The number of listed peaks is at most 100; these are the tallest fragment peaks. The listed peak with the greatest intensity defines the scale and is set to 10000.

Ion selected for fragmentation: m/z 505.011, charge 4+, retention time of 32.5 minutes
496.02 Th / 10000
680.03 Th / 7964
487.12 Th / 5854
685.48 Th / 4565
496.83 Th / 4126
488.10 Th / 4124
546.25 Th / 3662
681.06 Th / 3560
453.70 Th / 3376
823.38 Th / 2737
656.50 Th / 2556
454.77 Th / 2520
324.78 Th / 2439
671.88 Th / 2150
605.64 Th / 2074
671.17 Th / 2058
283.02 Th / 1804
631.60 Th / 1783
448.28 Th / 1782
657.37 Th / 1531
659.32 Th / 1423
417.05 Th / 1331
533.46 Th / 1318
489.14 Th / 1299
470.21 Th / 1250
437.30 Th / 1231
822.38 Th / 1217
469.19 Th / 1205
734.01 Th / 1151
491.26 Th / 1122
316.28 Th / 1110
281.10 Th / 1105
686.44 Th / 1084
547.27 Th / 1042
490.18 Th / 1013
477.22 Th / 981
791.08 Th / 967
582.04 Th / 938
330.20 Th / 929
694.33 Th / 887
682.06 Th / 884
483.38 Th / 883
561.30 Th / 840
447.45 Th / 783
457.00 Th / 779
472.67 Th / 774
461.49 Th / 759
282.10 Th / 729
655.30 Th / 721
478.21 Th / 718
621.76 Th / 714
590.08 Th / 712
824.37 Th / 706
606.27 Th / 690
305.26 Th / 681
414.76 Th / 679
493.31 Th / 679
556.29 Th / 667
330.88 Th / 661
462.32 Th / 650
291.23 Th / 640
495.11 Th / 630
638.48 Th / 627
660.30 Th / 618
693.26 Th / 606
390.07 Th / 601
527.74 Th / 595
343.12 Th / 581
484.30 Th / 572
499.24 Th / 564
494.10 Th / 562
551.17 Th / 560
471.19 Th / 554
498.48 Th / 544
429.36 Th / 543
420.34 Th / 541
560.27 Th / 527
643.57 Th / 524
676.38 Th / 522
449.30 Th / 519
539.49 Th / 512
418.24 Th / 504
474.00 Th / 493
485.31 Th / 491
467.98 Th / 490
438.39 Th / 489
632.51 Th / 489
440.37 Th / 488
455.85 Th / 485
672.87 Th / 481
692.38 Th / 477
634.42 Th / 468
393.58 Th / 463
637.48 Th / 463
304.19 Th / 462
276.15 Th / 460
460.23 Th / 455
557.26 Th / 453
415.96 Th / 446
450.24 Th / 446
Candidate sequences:
1. RPEYIPNRIDDPNYVR: fairly confident
PTMs: none
Chemical formula: C89H137N27O27
Calculated mass: 2016.0177 Da
Matched intensity: 32%
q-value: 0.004
From protein: 2-isopropylmalate synthase (CHLRE_06g258733v5, A0A2K3DMI3)
Protein positions: 412-427
Organism: Chlamydomonas reinhardtii
Order not shown by the fragments: R1-Y4, N7-R8, I9-D11, Y14-R16
Fragment ions:
437.30 → y(3)
324.78 → y(5)++
496.02 → y(8)++
631.60 → y(10)++
680.03 → y(11)++
453.70 → y(11)+++
546.25 → b(4)
659.32 → b(5)
330.20 → b(5)++
685.48 → b(11)++
734.01 → b(12)++
791.08 → b(13)++
438.39 → y(3) 13C
547.27 → b(4) 13C
660.30 → b(5) 13C

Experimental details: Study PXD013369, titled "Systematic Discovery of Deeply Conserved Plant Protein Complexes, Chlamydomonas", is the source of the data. Biological source: Chlamydomonas reinhardtii. Recorded for this sample: run type: fraction series; material: whole cells; fraction: 50. The enzyme used for digestion was trypsin. The fragments were produced by CID. Expect fragment mass errors of up to 0.5 m/z.